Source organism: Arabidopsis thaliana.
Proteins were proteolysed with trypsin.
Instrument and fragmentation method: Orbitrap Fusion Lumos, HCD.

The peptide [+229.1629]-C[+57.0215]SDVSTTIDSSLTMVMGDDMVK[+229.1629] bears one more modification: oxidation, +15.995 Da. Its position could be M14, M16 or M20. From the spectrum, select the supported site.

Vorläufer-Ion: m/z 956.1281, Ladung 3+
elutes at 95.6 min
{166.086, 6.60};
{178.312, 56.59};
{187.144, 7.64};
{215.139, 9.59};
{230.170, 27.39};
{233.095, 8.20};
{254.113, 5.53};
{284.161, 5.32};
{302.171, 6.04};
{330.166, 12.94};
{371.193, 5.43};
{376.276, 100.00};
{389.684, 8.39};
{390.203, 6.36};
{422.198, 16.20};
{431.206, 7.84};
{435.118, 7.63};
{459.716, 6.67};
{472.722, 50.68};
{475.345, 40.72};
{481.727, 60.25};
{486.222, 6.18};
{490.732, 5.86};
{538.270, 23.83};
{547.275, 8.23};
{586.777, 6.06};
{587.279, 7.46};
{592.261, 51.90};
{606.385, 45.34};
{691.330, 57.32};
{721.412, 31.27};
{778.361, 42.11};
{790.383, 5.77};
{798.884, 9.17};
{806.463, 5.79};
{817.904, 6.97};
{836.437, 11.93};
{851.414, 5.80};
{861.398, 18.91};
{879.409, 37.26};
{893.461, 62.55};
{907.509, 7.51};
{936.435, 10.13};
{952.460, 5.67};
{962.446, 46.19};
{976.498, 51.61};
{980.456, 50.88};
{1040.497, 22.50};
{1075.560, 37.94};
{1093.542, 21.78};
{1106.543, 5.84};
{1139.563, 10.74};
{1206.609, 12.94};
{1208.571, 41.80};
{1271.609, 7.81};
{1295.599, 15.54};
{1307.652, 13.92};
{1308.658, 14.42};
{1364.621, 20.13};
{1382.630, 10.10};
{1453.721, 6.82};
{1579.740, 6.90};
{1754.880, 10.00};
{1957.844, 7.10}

The modified site is M16, giving [+229.1629]-C[+57.0215]SDVSTTIDSSLTMVM[+15.9949]GDDMVK[+229.1629]. It is M16, and not M14, that fits y7 at 1040.497 and y8 at 1139.563. Take y3 at 606.385, y4 at 721.412 and y6 at 893.461: this evidence fits M16 and not M20.

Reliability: very strong
Identified fragments: 187.144 int. TI-CO | 215.139 int. TI | 230.170 whole tag | 233.095 int. TM | 284.161 int. SLT-H2O | 302.171 int. SLT | 330.166 int. TID | 376.276 y1 | 390.203 b1 | 435.118 int. M[+15.9949]GDD | 475.345 y2 | 592.261 b3 | 606.385 y3 | 691.330 b4 | 721.412 y4 | 778.361 b5 | 836.437 y5 | 851.414 a6 | 861.398 b6-H2O | 879.409 b6 | 893.461 y6 | 952.460 a7 | 962.446 b7-H2O | 976.498 y7-CH4SO | 980.456 b7 | 1040.497 y7 | 1075.560 y8-CH4SO | 1093.542 b8 | 1139.563 y8 | 1206.609 y9-CH4SO | 1208.571 b9 | 1295.599 b10 | 1307.652 y10-CH4SO | 1308.658 y10-CH4SO 13C | 1364.621 b11-H2O | 1382.630 b11